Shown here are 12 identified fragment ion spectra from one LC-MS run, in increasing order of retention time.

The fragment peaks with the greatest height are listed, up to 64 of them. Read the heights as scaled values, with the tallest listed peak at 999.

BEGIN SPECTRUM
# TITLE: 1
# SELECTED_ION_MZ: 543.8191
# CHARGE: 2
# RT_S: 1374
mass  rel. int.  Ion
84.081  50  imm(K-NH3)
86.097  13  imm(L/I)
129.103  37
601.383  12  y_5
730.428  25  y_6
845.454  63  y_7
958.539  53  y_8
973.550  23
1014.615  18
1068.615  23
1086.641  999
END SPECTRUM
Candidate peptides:
1. KLDEARKNL 90%

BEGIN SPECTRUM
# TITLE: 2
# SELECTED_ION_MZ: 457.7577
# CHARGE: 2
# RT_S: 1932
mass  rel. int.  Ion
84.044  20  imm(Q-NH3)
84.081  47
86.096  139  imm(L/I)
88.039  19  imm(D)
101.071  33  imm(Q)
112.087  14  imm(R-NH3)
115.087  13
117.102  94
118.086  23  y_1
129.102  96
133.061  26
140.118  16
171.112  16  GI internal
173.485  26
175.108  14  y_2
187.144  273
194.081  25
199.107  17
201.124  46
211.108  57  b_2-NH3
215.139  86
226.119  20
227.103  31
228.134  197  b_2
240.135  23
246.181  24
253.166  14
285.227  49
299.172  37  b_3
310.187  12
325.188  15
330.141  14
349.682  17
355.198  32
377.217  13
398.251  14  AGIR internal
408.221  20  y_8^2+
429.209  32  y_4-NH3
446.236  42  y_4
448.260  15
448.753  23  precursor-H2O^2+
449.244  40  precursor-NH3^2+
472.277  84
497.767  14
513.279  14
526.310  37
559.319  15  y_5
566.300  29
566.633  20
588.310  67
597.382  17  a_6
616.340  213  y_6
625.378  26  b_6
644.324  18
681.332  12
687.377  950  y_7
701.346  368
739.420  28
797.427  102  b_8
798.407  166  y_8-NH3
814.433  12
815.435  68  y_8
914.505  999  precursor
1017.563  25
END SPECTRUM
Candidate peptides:
1. VQAGIRDGV 99%
Apparently also in the isolation window: TLGGDPEKV/2 at m/z 458.24, with b_2 215.139, y_2 246.181, y_4 472.277, y_6 644.324, y_7 701.346, y_8 814.433

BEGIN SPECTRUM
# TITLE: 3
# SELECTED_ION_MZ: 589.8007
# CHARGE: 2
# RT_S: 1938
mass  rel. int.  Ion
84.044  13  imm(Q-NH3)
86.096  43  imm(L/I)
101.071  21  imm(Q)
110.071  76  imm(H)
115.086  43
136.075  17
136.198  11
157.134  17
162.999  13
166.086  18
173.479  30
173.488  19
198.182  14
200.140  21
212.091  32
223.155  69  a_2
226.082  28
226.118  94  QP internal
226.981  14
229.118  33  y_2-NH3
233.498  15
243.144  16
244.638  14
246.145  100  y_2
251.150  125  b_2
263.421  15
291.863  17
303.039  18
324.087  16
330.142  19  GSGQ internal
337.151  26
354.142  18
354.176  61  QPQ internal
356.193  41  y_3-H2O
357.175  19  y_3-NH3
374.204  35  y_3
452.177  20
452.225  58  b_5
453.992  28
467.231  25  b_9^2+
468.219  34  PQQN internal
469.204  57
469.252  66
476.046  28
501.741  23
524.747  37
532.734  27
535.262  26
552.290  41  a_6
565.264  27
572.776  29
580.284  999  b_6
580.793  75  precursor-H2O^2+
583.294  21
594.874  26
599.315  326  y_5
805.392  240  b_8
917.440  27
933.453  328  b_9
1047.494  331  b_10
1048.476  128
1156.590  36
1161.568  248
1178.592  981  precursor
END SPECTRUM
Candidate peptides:
1. HLGSGQPQQNL 99%

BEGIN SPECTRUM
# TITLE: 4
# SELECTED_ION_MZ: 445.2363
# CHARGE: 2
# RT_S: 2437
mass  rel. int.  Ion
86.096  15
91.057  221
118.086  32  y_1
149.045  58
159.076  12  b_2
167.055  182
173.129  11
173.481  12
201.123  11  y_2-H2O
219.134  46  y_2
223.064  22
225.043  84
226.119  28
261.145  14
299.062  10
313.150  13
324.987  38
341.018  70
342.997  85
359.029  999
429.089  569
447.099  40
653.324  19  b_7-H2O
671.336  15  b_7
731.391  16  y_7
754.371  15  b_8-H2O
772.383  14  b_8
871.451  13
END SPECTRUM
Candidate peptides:
1. ASPQSTVTV 90%

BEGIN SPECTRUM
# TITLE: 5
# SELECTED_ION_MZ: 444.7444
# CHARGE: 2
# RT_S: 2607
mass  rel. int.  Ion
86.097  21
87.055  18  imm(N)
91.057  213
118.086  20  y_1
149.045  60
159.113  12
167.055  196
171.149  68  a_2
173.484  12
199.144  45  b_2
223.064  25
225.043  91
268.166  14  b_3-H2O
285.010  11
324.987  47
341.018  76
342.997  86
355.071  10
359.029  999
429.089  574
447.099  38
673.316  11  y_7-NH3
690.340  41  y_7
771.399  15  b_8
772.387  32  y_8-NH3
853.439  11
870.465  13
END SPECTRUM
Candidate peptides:
1. VVSVGTNNV 90%

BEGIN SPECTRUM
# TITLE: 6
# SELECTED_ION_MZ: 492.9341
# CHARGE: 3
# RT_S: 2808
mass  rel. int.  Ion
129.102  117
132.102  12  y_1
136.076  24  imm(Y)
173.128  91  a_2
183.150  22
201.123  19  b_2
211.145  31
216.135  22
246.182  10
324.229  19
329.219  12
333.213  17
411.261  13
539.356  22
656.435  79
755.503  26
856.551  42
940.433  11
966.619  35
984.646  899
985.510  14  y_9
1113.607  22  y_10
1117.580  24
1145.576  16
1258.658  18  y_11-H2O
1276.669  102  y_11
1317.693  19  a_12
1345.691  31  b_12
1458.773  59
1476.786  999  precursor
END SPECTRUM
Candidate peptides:
1. SLYKEGHTKGPFL 90%

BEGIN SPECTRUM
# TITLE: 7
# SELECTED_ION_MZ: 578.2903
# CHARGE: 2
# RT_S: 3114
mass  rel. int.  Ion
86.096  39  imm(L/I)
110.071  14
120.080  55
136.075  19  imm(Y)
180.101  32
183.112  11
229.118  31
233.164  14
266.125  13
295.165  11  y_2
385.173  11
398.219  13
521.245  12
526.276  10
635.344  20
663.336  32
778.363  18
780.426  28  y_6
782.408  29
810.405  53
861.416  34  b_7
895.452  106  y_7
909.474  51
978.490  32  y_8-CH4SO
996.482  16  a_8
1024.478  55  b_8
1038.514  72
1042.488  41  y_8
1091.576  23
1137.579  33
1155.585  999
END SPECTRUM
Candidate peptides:
1. IM[Oxidation]DTERVYI 99%
Apparently also in the isolation window: FIHQHFVEV/2 at m/z 578.30, with b_3 398.219, b_4 526.276, b_5 663.336, b_6 810.405, b_7 909.474, b_8 1038.514

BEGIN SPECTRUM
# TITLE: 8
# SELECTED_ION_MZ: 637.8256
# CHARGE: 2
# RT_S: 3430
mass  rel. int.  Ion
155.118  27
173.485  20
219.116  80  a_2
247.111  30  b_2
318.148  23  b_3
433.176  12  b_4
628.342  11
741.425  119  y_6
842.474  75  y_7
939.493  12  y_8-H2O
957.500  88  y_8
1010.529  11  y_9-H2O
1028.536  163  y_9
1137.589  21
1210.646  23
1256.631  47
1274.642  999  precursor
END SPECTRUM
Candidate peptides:
1. M[Oxidation]VADTPENLRL 90%

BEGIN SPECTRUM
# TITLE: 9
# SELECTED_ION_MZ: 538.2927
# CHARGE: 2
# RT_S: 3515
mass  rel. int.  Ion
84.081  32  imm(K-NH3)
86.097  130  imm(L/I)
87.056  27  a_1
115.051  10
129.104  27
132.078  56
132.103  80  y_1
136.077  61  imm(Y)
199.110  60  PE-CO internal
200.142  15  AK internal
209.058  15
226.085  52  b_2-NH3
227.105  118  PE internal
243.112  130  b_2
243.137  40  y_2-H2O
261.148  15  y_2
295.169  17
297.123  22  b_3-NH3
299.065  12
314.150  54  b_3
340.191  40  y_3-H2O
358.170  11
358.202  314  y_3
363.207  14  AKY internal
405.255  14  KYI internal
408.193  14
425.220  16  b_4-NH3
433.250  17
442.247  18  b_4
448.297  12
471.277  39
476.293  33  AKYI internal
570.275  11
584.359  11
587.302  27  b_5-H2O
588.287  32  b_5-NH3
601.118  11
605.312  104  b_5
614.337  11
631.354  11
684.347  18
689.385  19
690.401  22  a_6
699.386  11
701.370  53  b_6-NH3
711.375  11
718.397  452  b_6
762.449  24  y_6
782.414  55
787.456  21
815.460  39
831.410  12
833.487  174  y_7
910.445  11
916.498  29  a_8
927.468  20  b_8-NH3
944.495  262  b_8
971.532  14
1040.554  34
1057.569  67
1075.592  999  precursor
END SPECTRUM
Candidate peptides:
1. NQAKYIPEL 99%

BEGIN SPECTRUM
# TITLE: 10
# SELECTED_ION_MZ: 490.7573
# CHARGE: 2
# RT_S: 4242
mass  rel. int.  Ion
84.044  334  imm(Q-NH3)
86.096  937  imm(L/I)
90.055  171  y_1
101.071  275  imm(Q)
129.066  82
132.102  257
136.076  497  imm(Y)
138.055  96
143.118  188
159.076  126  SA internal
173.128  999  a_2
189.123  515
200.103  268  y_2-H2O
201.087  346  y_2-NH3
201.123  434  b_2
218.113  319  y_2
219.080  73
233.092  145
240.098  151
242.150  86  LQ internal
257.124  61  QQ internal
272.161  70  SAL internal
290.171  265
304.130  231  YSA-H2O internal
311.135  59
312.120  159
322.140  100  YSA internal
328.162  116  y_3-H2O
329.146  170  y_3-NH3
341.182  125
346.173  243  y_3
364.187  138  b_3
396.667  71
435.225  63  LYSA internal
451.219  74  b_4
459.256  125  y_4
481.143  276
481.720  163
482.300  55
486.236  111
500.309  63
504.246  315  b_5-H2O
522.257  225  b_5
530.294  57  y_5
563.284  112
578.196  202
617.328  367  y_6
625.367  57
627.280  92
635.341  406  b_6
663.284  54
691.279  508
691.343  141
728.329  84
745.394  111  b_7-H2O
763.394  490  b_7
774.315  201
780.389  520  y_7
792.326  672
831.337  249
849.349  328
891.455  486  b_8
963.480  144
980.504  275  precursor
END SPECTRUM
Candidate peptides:
1. SLYSALQQA 99%

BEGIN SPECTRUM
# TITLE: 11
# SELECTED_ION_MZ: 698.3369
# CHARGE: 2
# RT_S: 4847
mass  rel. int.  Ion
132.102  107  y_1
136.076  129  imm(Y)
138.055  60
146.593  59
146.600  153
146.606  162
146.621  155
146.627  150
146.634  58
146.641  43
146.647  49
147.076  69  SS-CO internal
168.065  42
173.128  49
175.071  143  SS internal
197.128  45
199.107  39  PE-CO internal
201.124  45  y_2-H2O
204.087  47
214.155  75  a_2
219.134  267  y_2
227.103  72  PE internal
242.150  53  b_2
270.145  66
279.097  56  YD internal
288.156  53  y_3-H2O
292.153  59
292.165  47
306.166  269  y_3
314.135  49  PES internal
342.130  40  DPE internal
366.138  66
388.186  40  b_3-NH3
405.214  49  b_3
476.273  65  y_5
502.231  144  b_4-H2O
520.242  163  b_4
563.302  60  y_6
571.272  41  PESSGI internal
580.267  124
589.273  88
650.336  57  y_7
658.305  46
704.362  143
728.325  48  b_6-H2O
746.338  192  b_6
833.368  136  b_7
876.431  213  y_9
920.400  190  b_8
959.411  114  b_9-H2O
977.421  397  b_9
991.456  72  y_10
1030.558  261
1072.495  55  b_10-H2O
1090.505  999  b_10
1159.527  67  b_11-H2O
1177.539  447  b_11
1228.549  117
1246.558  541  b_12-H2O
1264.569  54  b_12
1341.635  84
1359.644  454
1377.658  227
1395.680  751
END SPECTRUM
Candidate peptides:
1. QLYDPESSGISSL 99%

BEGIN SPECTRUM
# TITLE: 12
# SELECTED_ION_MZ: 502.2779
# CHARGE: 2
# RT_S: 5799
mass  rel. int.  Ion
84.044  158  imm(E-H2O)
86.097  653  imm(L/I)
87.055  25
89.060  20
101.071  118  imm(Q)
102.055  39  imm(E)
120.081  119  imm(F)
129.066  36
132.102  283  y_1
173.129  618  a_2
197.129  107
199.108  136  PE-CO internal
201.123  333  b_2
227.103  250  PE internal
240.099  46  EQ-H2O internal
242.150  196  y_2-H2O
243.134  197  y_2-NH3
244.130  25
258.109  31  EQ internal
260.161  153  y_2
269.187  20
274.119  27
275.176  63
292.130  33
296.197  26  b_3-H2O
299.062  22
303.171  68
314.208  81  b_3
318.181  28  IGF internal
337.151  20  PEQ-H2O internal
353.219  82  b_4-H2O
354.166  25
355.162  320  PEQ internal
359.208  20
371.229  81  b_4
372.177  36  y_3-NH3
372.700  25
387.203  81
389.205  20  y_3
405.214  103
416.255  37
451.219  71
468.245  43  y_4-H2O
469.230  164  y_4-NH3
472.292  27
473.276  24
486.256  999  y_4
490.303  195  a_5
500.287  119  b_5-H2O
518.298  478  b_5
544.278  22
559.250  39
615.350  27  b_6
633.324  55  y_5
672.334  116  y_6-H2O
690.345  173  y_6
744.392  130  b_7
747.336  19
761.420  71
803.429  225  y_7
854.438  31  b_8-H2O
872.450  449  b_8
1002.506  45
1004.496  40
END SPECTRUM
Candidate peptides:
1. SLIGFPEQI 99%

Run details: The sample was sourced from Homo sapiens. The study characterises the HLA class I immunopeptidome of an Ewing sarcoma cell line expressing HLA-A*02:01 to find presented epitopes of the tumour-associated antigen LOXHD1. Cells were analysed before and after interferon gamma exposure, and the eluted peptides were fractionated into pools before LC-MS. Sample conditions: run type: fraction series; strain: SK-N-MC expressing HLA-A*02:01; material: cells; health: Ewing sarcoma; treatment: untreated; extract: HLA class I peptides (bb7.2 immunoprecipitation); fraction: 1. Measurement was carried out with no protease digestion. Data were collected on Orbitrap Fusion.